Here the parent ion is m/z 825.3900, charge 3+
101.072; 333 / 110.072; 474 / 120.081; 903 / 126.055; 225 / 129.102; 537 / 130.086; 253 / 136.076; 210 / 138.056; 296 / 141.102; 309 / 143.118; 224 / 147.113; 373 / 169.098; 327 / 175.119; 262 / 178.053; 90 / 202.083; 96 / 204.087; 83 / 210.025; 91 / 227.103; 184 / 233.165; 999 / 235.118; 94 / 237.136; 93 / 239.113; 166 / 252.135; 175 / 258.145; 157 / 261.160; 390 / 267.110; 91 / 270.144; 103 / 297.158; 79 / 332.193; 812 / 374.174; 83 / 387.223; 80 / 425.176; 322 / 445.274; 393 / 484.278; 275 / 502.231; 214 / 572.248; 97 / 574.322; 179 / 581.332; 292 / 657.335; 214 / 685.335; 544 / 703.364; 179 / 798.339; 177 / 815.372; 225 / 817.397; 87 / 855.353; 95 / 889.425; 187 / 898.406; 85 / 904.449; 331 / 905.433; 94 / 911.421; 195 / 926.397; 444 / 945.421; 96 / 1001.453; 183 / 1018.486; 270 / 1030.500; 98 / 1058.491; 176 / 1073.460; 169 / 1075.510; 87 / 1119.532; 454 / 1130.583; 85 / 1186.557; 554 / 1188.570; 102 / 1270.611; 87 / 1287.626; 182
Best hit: IFASEHPEFQPATNSNEEIGQK at M+1
Match confidence: 90%
PTMs: none | Molecular formula: C108H161N29O38 | Share of listed intensity explained: 74% | Bond coverage: 14 of 21 | Protein match: Fibrous sheath CABYR-binding protein (FSCB, Q5H9T9) | Location: 190-211 | Neutral mass: 2473.148 Da (M+1 peak)
Peak assignments:
| m/z | ion |
|---|---|
| 101.072 | Q immonium |
| 110.072 | H immonium |
| 120.081 | F immonium |
| 129.102 | y1-H2O |
| 130.086 | y1-NH3 |
| 141.102 | int(PA-CO) |
| 147.113 | y1 |
| 169.098 | int(PA) |
| 202.083 | int(NS) |
| 227.103 | int(PE) |
| 233.165 | a2 |
| 235.118 | int(HP) |
| 239.113 | int(EH-CO) |
| 252.135 | int(PAT-H2O) |
| 258.145 | y2-NH3 |
| 261.160 | b2 |
| 267.110 | int(EH) |
| 270.144 | int(PAT) |
| 297.158 | int(QPA) |
| 332.193 | b3 |
| 374.174 | int(PEF) |
| 425.176 | int(ASEH) |
| 445.274 | y4 |
| 502.231 | int(PEFQ) |
| 574.322 | y5 |
| 657.335 | a6 |
| 685.335 | b6 |
| 703.364 | y6 |
| 817.397 | y7 |
| 904.449 | y8 |
| 911.421 | b8 |
| 1001.453 | y9-NH3 |
| 1018.486 | y9 |
| 1030.500 | a9 |
| 1058.491 | b9 |
| 1119.532 | y10 |
| 1186.557 | b10 |
| 1270.611 | y12-NH3 |
| 1287.626 | y12 |

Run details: Biological source: Homo sapiens. The sample: material: ejaculated spermatozoa. The digest was prepared with trypsin. Fragmentation used: HCD.